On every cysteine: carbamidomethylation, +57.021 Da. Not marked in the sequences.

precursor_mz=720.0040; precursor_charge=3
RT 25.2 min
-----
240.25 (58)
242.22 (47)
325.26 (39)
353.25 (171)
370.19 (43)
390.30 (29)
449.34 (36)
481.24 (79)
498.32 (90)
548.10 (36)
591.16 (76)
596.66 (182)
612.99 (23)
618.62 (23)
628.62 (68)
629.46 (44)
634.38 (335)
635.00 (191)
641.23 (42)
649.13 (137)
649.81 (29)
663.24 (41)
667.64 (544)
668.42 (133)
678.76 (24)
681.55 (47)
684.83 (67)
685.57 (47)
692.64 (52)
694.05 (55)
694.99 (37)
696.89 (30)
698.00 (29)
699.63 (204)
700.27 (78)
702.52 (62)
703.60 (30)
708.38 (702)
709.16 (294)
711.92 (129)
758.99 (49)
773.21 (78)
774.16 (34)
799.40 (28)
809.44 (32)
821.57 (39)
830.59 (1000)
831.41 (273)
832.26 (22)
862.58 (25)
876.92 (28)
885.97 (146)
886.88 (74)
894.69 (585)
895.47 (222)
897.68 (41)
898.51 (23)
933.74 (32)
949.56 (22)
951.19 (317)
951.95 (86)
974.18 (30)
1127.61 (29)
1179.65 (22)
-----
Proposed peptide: EQLQDM[Oxidation]TDSVTDKVNQYK - very strong, 99%
PTMs: oxidation on M6 | Formula: C89H144N24O36S | Precursor error: +0.3 ppm | Share of listed intensity explained: 41% | Backbone bonds with an ion: 6 of 17 | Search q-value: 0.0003 | Observed mass: 2156.990 Da | Residues the ladder does not order: E1-Q2, D5-M6, D8-V10, T11-K18
Matched peaks:
ion	m/z
y8^2+	498.32
y11^2+ +DSV	649.13
y12^2+ +T	699.63
y14^2+ +DM[Oxidation]	830.59
y15^3+ +Q	596.66
y16^2+ +L	951.19
b3-18	353.25
b4-18	481.24
y16^3+ or y5-17	634.38
y15^2+ or y7	894.69

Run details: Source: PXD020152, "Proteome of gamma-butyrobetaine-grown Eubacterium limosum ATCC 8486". The sample material stems from Eubacterium limosum. Experimental condition: strain: ATCC 8486; genome: CP019962.1; material: cells; treatment: gamma-butyrobetaine as growth substrate; dose: 50 mM; medium: defined anaerobic low salt medium. Enzyme used for proteolysis: trypsin. Instrument for these spectra: Orbitrap Fusion. Fragment tolerance: 0.5 m/z.